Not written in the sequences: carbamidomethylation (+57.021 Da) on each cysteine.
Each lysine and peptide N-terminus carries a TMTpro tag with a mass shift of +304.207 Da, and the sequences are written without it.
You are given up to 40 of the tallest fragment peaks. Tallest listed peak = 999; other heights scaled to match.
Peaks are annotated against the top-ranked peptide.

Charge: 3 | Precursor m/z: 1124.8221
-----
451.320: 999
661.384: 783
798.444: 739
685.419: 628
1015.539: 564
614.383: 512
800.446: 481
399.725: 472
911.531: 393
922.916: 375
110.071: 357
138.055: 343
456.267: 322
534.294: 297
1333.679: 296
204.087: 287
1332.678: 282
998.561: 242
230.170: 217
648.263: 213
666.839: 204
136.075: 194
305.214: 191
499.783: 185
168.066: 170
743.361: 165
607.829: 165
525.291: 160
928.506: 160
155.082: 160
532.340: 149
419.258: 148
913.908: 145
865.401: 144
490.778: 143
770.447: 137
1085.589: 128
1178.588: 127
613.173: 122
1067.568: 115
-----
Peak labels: 451.320: y(1), 614.383: y(2), 685.419: y(3), 800.446: y(4), 928.506: y(5), 1015.539: y(6), 1332.678: y(9), 666.839: y(9)²⁺, 419.258: b(1), 532.340: b(2), 661.384: b(3), 798.444: b(4), 399.725: b(4)²⁺, 911.531: b(5), 456.267: b(5)²⁺, 998.561: b(6), 499.783: b(6)²⁺, 490.778: b(6)-H2O²⁺, 534.294: b(7)-H3PO4²⁺, 607.829: b(8)-H3PO4²⁺, 770.447: a(4), 155.082: int PG, 648.263: int PGYSQD, 110.071: imm(H), 136.075: imm(Y), 305.214: whole tag, 1333.679: y(9) iso1
Match: NLEHLSS[+79.9663]FS[+79.9663]SDEDDPGYSQDAYK
Confidence: 40%
Competing matches: NLEHLSS[+79.9663]FSS[+79.9663]DEDDPGYSQDAYK (confidence 40%); NLEHLSSFS[+79.9663]S[+79.9663]DEDDPGYSQDAYK (confidence 10%)
These differ only in where the modification sits.
Source protein: Glutamine and serine-rich protein 1 (QSER1, Q2KHR3); Protein positions: 1222-1244; Protein's organism: Homo sapiens

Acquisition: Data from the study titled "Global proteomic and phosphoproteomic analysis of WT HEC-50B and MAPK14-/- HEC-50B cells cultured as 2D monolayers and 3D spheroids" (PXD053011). The sample was prepared from Homo sapiens. Sample conditions: strain: HEC-50B; material: cells; time: 12 days culture; extract: phosphopeptides (Fe-NTA enrichment); mixed conditions: wild type and MAPK14 knockout, 2D monolayer and 3D spheroid; fraction: 2. Protein cleavage by trypsin. The peptide ions were fragmented by HCD; the mass spectrometer was Orbitrap Exploris 480.